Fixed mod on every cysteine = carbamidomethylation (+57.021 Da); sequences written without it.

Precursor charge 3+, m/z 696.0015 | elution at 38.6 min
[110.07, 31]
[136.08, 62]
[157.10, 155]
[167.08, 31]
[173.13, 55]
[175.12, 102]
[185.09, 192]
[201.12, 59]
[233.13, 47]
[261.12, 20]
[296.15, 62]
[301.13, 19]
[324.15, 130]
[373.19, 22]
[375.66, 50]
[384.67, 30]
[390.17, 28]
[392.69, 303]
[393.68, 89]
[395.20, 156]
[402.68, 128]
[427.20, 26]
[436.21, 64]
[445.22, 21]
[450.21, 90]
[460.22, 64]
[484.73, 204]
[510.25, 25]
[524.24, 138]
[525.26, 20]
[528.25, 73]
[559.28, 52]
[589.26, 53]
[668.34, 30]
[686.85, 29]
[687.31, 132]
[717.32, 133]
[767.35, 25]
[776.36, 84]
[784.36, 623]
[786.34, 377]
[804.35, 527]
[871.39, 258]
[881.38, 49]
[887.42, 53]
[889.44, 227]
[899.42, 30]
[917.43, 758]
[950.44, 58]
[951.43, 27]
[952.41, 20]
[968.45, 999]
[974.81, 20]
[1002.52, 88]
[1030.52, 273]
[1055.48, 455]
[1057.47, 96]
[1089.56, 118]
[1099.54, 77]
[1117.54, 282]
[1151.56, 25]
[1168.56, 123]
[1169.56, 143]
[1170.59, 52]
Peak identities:
  175.12 y(1) +R
  395.20 y(3) +GY
  524.24 y(4) +E
  687.31 y(5) +Y
  784.36 y(6) +P
  392.69 y(6)^2
  871.39 y(7) +S
  968.45 y(8) +P
  484.73 y(8)^2
  1055.48 y(9) +S
  528.25 y(9)^2
  1168.56 y(10) +L
  427.20 y(7)-H2O^2
  950.44 y(8)-H2O
  951.43 y(8)-NH3
  157.10 int. SP-CO
  167.08 int. SP-H2O
  173.13 int. SI-CO
  185.09 int. SP
  201.12 int. SI
  233.13 int. PY-CO
  261.12 int. PY
  390.17 int. PYE
  136.08 imm Y
  1169.56 y(10) 13C
Interpretation: [+42.0106]-MMREQSILSPSPYEGYR (0.90)
Chemical formula: C90H140N24O29S2 | Theoretical neutral mass: 2084.9659 Da | Mass error: +8.0 ppm | Cleavages seen: 9 of 16 | Taxon: Homo sapiens | Observed mass: 2084.983 Da | Order not shown by the fragments: M1-I7, G15-Y16

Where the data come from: This sample is of Homo sapiens origin. MS2 fragmentation method: HCD.